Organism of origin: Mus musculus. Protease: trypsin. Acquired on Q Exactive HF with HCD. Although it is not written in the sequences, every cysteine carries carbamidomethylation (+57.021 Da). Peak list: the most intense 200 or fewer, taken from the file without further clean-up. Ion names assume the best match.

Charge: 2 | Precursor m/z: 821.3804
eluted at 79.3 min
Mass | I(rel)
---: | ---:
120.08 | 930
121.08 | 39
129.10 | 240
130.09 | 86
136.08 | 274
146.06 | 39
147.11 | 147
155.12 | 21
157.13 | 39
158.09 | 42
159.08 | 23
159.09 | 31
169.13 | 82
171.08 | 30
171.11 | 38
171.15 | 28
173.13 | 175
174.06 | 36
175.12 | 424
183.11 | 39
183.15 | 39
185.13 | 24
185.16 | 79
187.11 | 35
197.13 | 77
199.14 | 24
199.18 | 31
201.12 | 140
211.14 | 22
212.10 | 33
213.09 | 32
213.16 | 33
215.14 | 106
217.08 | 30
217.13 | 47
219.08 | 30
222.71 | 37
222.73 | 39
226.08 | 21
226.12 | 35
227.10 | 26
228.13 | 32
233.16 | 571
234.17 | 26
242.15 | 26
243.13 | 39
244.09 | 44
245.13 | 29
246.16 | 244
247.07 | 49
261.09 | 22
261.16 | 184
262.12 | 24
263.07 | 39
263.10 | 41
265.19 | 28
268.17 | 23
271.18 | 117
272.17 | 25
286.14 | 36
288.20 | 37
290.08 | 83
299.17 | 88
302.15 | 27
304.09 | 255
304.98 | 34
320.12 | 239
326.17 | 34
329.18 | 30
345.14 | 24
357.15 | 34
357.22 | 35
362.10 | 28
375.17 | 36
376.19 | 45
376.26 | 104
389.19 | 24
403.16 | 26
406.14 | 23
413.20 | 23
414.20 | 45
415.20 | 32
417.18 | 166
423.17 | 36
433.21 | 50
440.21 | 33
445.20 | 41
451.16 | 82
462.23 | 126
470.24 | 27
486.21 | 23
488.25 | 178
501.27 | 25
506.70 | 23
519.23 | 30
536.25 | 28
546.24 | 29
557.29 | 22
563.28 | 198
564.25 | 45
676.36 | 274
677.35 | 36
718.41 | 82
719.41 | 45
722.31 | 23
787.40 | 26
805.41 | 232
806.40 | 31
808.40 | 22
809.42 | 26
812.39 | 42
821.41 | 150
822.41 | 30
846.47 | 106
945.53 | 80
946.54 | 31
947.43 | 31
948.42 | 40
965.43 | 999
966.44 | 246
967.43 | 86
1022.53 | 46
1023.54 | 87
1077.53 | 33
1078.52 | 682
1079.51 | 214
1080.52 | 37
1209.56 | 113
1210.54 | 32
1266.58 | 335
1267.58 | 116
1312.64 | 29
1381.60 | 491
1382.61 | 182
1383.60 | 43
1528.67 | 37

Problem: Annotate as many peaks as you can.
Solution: 175.12 -> y1 +R; 246.16 -> y2 +A; 462.23 -> y4 +SE; 563.28 -> y5 +T; 676.36 -> y6 +L; 805.41 -> y7 +E; 965.43 -> y8 +C; 1078.52 -> y9 +I; 1209.56 -> y10 +M; 1266.58 -> y11 +G; 1381.60 -> y12 +D; 1528.67 -> y13 +F; 261.16 -> b2 +LF; 376.19 -> b3 +D; 433.21 -> b4 +G; 564.25 -> b5 +M; 158.09 -> y1-NH3; 445.20 -> y4-NH3; 947.43 -> y8-H2O; 948.42 -> y8-NH3; 415.20 -> b4-H2O; 546.24 -> b5-H2O; 233.16 -> a2; 536.25 -> a5; 812.39 -> prec-H2O++; 197.13 -> internal LT-H2O; 215.14 -> internal LT; 217.08 -> internal SE; 217.13 -> internal MI-CO; 243.13 -> internal EL; 245.13 -> internal MI; 263.10 -> internal FD; 290.08 -> internal CE; 302.15 -> internal GMI; 304.09 -> internal DGM; 320.12 -> internal FDG; 403.16 -> internal ICE; 417.18 -> internal DGMI; 451.16 -> internal FDGM; 120.08 -> F immonium; 121.08 -> F immonium isotope; 234.17 -> a2 isotope; 806.40 -> y7 isotope; 966.44 -> y8 isotope; 1079.51 -> y9 isotope; 1080.52 -> y9 2nd isotope; 1267.58 -> y11 isotope; 1382.61 -> y12 isotope

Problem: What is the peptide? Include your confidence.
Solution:
* LFDGMICELTSEAR: confident, 99%

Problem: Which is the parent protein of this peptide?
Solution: FIGNL1-interacting regulator of recombination and mitosis (Firrm, Q3TQQ9), residues 84 to 97.

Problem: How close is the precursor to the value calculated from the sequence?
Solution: Error -4.6 ppm vs. calculated m/z 821.3842.

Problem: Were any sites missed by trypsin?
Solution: Missed sites: 0.

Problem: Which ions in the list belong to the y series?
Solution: y1, y2, y4, y5, y6, y7, y8, y9, y10, y11, y12 and y13.